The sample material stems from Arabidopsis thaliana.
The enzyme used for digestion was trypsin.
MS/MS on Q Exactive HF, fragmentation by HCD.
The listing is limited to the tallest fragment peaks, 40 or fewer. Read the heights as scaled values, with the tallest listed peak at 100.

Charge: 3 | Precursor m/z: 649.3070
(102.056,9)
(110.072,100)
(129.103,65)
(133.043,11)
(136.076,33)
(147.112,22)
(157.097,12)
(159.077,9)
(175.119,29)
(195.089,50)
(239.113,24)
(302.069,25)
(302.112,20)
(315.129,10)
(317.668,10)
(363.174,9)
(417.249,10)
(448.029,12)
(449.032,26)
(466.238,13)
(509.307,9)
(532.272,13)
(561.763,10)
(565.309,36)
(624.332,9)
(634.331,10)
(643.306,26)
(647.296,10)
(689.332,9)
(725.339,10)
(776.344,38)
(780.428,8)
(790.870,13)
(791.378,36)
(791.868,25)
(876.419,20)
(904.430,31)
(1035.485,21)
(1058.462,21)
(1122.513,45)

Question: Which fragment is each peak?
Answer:
ion	m/z
y1 +R	175.12
y3 +LE	417.25
y4 +D	532.27
y5 +D	647.30
y6 +E	776.34
y7 +K	904.43
y8 +M	1035.49
y9 +S	1122.51
y9++	561.76
y15++	876.42
b2 +HG	195.09
b5 +TGI	466.24
b6 +V	565.31
b7 +C[Carbamidomethyl]	725.34
b7++	363.17
parent-H2O+++	643.31
internal-GT	159.08
Imm-E	102.06
Imm-H	110.07
Imm-C(cam)	133.04

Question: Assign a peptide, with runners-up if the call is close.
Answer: {"HGTGIVC[Carbamidomethyl]VSMKEDDLER": "99%"}

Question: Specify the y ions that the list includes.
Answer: y1, y3, y4, y5, y6, y7, y8, y9 and y15.

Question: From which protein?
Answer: Bifunctional riboflavin biosynthesis protein RIBA 1, chloroplastic (RIBA1, P47924), residues 176 to 192; number of other genes with the same peptide: 2.

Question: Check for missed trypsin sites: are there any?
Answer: 1 found, after K11.